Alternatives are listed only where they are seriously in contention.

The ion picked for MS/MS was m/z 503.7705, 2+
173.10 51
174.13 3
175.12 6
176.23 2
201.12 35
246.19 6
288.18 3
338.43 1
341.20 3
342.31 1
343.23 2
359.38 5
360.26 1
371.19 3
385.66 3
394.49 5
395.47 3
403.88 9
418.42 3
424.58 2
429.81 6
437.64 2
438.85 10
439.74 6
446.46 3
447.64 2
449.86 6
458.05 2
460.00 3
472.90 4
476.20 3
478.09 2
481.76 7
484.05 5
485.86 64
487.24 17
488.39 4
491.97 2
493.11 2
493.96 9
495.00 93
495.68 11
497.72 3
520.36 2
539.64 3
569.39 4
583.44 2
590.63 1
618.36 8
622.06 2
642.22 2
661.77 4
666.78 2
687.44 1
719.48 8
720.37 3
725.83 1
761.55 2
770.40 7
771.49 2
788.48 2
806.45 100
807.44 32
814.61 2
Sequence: TVSTMQLAR [very strong]
Monoisotopic mass: 1005.5277 Da
Cleavages seen: 7 of 8
Protein: SAM-dependent MTase RsmB/NOP-type domain-containing protein (Tb11.01.8230, Q381D3)
Observed mass: 1005.526 Da
Annotation: {"a2": 173.10, "y1": 175.12, "b2": 201.12, "y2": 246.19, "b3": 288.18, "y3-H2O": 341.20, "y3": 359.38, "y3 M+1": 360.26, "b4-H2O": 371.19, "y7++": 403.88, "y4": 487.24, "y4 M+1": 488.39, "precursor-H2O++": 495.00, "precursor-NH3++": 495.68, "b5": 520.36, "y5": 618.36, "y6": 719.48, "y6 M+1": 720.37, "b7": 761.55, "y7": 806.45, "y7 M+1": 807.44}

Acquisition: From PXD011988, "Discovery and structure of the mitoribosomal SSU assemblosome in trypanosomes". Taxon: Trypanosoma brucei brucei TREU927. Conditions of this sample: strain: TREU927; material: affinity-purified mitoribosomal small subunit assembly intermediate. Enzyme used for proteolysis: trypsin. Instrument of acquisition: LTQ Orbitrap Elite. Expect fragment mass errors of up to 0.5 m/z.